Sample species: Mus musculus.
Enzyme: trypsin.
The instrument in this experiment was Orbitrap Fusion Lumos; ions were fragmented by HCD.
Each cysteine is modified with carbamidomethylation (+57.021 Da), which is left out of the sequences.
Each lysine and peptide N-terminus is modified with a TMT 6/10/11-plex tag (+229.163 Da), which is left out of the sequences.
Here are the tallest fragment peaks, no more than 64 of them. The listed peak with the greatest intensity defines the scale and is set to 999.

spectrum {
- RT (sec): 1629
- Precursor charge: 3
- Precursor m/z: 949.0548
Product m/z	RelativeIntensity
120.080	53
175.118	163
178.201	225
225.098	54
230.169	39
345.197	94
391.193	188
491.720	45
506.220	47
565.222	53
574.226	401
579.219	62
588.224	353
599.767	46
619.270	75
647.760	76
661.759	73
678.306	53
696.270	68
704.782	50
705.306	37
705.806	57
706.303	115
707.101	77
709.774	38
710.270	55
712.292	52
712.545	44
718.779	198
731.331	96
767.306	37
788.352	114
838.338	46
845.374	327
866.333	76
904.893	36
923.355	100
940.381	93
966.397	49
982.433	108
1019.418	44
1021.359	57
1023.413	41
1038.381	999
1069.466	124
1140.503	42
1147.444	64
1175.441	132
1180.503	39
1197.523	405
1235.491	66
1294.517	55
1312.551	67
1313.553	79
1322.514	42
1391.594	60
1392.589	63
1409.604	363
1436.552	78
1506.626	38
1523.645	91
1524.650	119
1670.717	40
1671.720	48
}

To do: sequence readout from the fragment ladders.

The precursor sits at m/z 949.0548 with charge 3+, so the neutral mass is 2844.143 Da.

y ions in order from the C-terminus, measured from water plus a proton (19.018):
y1 175.118: +156.100 = R
y3 391.193: +216.075 = maybe D + T, or E + S; order not shown
y4 506.220: +115.027 = D
y6 731.331: +225.111 = maybe P + Q; order not shown
y7 788.352: +57.021 = G
y8 845.374: +57.022 = G
y9 982.433: +137.059 = H
y10 1069.466: +87.033 = S
y11 1140.503: +71.037 = A
y12 1197.523: +57.020 = G
y13 1312.551: +115.028 = D
y14 1409.604: +97.053 = P
y15 1523.645: +114.041 = N
y16 1670.717: +147.072 = F
MH+ minus the last y ion: 1174.43 = a stretch that the mass alone does not identify

b ions in order from the N-terminus, measured from a proton (1.007):
b1 345.197: +344.190 = D with the terminal +229.16
b3 619.270: +274.073 = maybe C(+57.02) + N; order not shown
b4 706.303: +87.033 = S
b5 866.333: +160.030 = C(+57.02)
b6 923.355: +57.022 = G
b7 1038.381: +115.026 = D
b8 1175.441: +137.060 = H
b9 1322.514: +147.073 = F
b10 1436.552: +114.038 = N

Partial sequence: D{274.073}SCGDHFNPDGASHGG{225.111}D{216.075}R.

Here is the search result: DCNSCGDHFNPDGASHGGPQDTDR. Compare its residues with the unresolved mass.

The gap of 274.073 is C(cam)N, calculated 274.074.
The gap of 225.111 is PQ, calculated 225.111.
The gap of 216.075 is TD, calculated 216.075.
Total: 2844.142 Da calculated, 2844.143 Da from the precursor.

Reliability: 99%
Labelled peaks: immonium F (120.080) | y1 (175.118) | int SH (225.098) | cleaved tag (230.169) | b1 (345.197) | y3 (391.193) | y9^2 (491.720) | y4 (506.220) | b8-H2O^2 (579.219) | b8^2 (588.224) | b3 (619.270) | b9^2 (661.759) | a4 (678.306) | y14^2 (705.306) | y14^2 iso1 (705.806) | b4 (706.303) | b10-H2O^2 (709.774) | b10-NH3^2 (710.270) | b10^2 (718.779) | y6 (731.331) | b11^2 (767.306) | y7 (788.352) | a5 (838.338) | y8 (845.374) | b5 (866.333) | b6 (923.355) | y9 (982.433) | b7-NH3 (1021.359) | b7 (1038.381) | y10 (1069.466) | y11 (1140.503) | a8 (1147.444) | b8 (1175.441) | y12-NH3 (1180.503) | y12 (1197.523) | a9 (1294.517) | y13 (1312.551) | y13 iso1 (1313.553) | b9 (1322.514) | y14-H2O (1391.594) | y14-NH3 (1392.589) | y14 (1409.604) | b10 (1436.552) | y15-NH3 (1506.626) | y15 (1523.645) | y15 iso1 (1524.650) | y16 (1670.717) | y16 iso1 (1671.720)